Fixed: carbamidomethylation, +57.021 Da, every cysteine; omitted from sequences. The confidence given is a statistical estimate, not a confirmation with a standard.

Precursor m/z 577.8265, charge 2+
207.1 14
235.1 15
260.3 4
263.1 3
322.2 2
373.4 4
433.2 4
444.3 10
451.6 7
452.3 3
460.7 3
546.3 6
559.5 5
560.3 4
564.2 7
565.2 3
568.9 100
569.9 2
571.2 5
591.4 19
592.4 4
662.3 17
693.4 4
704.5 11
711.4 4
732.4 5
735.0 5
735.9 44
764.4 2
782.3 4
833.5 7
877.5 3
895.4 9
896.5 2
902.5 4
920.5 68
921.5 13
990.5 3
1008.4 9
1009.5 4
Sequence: SFSELFALIK (99%)
Molecular formula: C56H87N11O15 | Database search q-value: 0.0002
Ion assignments: 207.1 -> a(2), 235.1 -> b(2), 260.3 -> y(2), 322.2 -> b(3), 373.4 -> y(3), 433.2 -> b(4)-H2O, 444.3 -> y(4), 460.7 -> y(8)(2+), 546.3 -> b(5)-H2O, 564.2 -> b(5), 565.2 -> b(5) iso1, 568.9 -> p-H2O(2+), 591.4 -> y(5), 592.4 -> y(5) iso1, 693.4 -> b(6)-H2O, 704.5 -> y(6), 711.4 -> b(6), 764.4 -> b(7)-H2O, 782.3 -> b(7), 833.5 -> y(7), 877.5 -> b(8)-H2O, 895.4 -> b(8), 896.5 -> b(8) iso1, 902.5 -> y(8)-H2O, 920.5 -> y(8), 921.5 -> y(8) iso1, 990.5 -> b(9)-H2O, 1008.4 -> b(9), 1009.5 -> b(9) iso1

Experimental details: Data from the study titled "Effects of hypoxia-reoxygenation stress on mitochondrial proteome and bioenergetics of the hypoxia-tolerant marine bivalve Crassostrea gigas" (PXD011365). organism=Magallana gigas. Conditions of this sample: material: gill mitochondria; extract: phosphoprotein-enriched mitochondrial proteins. Digestion of the proteins employed trypsin. Fragment masses are of low resolution, good to about 0.5 m/z.